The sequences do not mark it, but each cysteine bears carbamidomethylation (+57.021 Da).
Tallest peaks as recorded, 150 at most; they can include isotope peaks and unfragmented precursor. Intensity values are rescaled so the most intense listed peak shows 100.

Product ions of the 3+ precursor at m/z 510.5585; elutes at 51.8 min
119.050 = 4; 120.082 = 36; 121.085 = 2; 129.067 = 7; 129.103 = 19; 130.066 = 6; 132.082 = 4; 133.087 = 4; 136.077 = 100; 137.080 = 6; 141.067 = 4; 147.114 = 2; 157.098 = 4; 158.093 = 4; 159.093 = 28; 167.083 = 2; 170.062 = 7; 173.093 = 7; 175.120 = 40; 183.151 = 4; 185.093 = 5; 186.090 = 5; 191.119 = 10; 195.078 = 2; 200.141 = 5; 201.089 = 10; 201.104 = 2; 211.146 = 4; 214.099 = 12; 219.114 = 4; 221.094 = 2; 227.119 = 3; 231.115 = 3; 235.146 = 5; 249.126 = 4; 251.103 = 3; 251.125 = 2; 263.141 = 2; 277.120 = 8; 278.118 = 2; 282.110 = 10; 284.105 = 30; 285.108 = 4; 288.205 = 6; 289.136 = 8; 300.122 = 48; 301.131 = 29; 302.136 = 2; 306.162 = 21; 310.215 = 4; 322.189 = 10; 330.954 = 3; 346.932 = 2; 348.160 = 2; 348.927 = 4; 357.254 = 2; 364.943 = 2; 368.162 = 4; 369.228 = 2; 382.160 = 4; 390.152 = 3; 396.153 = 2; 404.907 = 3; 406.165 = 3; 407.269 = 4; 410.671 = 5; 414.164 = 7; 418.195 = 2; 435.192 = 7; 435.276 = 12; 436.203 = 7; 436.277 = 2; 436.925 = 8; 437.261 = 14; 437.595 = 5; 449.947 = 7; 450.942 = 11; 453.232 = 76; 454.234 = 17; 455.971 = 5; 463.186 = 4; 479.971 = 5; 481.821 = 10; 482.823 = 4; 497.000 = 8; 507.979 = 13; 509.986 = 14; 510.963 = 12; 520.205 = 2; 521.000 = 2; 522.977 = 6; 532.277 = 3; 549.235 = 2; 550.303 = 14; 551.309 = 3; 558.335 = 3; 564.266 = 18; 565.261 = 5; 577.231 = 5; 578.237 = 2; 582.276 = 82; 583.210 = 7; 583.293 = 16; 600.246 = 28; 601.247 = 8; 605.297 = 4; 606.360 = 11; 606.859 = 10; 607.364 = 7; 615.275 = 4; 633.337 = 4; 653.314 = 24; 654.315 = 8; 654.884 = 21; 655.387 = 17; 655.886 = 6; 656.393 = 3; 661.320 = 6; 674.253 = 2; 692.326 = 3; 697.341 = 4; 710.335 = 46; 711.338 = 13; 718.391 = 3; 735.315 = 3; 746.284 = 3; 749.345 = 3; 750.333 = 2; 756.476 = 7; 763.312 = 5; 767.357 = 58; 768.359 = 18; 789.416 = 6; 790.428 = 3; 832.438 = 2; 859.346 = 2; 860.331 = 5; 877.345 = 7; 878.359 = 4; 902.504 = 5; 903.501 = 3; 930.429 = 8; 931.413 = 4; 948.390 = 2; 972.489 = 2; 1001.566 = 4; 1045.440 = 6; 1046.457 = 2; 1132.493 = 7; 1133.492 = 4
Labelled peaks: 175.120 y(1)+ +R; 306.162 y(2)+ +M; 453.232 y(3)+ +F; 227.119 y(3)++; 582.276 y(4)+ +E; 653.314 y(5)+ +A; 710.335 y(6)+ +G; 767.357 y(7)+ +G; 930.429 y(8)+ +Y; 1045.440 y(9)+ +D; 1132.493 y(10)+ +S; 615.275 y(11)++ +P; 301.131 b(2)+ +WN; 600.246 b(5)+ +PSD; 763.312 b(6)+ +Y; 948.390 b(9)+ +GGA; 158.093 y(1)-NH3+; 289.136 y(2)-NH3+; 436.203 y(3)-NH3+; 564.266 y(4)-H2O+; 692.326 y(6)-H2O+; 749.345 y(7)-H2O+; 750.333 y(7)-NH3+; 284.105 b(2)-NH3+; 746.284 b(6)-NH3+; 859.346 b(8)-H2O+; 860.331 b(8)-NH3+; 735.315 a(6)+; 129.067 internal GA; 157.098 internal PS-CO; 167.083 internal PS-H2O; 173.093 internal AE-CO; 185.093 internal PS; 186.090 internal GGA; 201.089 internal AE; 221.094 internal YG; 249.126 internal EF-CO; 277.120 internal EF; 278.118 internal YGG; 282.110 internal PSD-H2O; 300.122 internal PSD; 348.160 internal AEF; 414.164 internal NPSD; 463.186 internal PSDY; 520.205 internal PSDYG; 577.231 internal PSDYGG; 120.082 imm F; 136.077 imm Y; 159.093 imm W; 121.085 imm F isotope; 137.080 imm Y isotope; 285.108 b(2)-NH3+ isotope; 302.136 b(2)+ isotope; 454.234 y(3)+ isotope; 578.237 internal PSDYGG isotope; 601.247 b(5)+ isotope; 654.315 y(5)+ isotope; 711.338 y(6)+ isotope; 768.359 y(7)+ isotope; 1133.492 y(10)+ isotope
Candidates: {"WNPSDYGGAEFMR": "very strong, 99%"}
Mods: none | Calculated mass: 1528.6405 Da | Backbone bonds with an ion: 11 of 12 | Protein match: Neuronal acetylcholine receptor subunit alpha-3 (CHRNA3, P32297) | Position in protein: 98-110 | Neutral mass: 1528.654 Da | Residues the ladder does not order: W1-N2

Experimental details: The analysed material came from Homo sapiens. Proteolysis was carried out with trypsin. The method of fragmentation was HCD.